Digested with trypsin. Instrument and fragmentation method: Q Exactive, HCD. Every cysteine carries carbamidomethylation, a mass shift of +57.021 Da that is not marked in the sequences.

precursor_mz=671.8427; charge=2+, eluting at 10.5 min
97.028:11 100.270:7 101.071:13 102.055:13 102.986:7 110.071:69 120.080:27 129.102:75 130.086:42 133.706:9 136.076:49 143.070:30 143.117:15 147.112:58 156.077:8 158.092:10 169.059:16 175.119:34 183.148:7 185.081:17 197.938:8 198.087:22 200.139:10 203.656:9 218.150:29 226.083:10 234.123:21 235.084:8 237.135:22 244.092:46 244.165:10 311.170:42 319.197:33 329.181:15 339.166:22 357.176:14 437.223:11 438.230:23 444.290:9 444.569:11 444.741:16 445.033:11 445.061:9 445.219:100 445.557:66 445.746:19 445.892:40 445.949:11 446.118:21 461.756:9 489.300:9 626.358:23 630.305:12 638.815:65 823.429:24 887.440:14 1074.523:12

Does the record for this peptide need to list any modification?
Yes, oxidation on M6.

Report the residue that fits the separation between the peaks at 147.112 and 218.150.
Gap: 71.038 | Match: alanine (A) | Residue mass: 71.037

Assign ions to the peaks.
129.10 -> y1-H2O, 110.07 -> immonium H, 147.11 -> y1, 244.09 -> b3, 130.09 -> y1-NH3, 319.20 -> y3, 218.15 -> y2, 626.36 -> y6, 438.23 -> b5-H2O, 339.17 -> b4-H2O, 169.06 -> b2-H2O, 329.18 -> a4, 357.18 -> b4, 887.44 -> y8, 102.06 -> a1, 226.08 -> b3-H2O, 200.14 -> y2-H2O, 489.30 -> y5

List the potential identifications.
- EGGLVM[Oxidation]NHGITAK 99%

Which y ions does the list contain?
y1, y2, y3, y5, y6 and y8.

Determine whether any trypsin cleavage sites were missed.
No.